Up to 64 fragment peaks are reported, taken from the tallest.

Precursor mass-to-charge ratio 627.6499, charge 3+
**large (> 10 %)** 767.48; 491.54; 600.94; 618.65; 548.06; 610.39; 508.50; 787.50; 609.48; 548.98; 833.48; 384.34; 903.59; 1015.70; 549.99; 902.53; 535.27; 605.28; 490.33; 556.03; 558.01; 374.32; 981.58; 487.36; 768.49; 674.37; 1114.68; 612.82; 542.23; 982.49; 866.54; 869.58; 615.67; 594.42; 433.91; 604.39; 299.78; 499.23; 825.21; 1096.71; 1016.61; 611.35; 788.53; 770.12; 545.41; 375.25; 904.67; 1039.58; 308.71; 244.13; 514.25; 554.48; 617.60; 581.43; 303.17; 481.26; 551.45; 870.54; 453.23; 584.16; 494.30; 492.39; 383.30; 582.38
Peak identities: 303.17 -> y(2)+; 374.32 -> y(3)+; 487.36 -> y(4)+; 767.48 -> y(6)+; 384.34 -> y(6)++; 866.54 -> y(7)+; 433.91 -> y(7)++; 490.33 -> y(8)++; 548.06 -> y(9)++; 604.39 -> y(10)++; 556.03 -> y(14)+++; 545.41 -> b(5)+; 674.37 -> b(6)+; 787.50 -> b(7)+; 902.53 -> b(8)+; 1015.70 -> b(9)+; 508.50 -> b(9)++; 1114.68 -> b(10)+; 558.01 -> b(10)++; 768.49 -> y(6)+ M+1; 788.53 -> b(7)+ M+1; 1016.61 -> b(9)+ M+1
Best candidate: TDTRAEIDLVC[+47.9847]ELAKR
Estimated confidence: 0.85
Lower-ranked matches: another sequence or form (0.15)
Chemical formula: C76H133N23O30S; Explained intensity: 41%; Bonds covered: 10 of 15; Protein match: Monofunctional C1-tetrahydrofolate synthase, mitochondrial (Mthfd1l, Q3V3R1); Location: 803-818; Species: Mus musculus; Measured neutral mass: 1879.928 Da

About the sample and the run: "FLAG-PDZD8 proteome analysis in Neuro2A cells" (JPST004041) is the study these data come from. Taxon: Mus musculus. Sample details: strain: Neuro2A; material: cells; extract: anti-FLAG immunoprecipitate, SDS-PAGE. The digesting enzyme was trypsin. Instrument | LTQ Orbitrap. The fragment scans are low resolution (about ±0.5 m/z).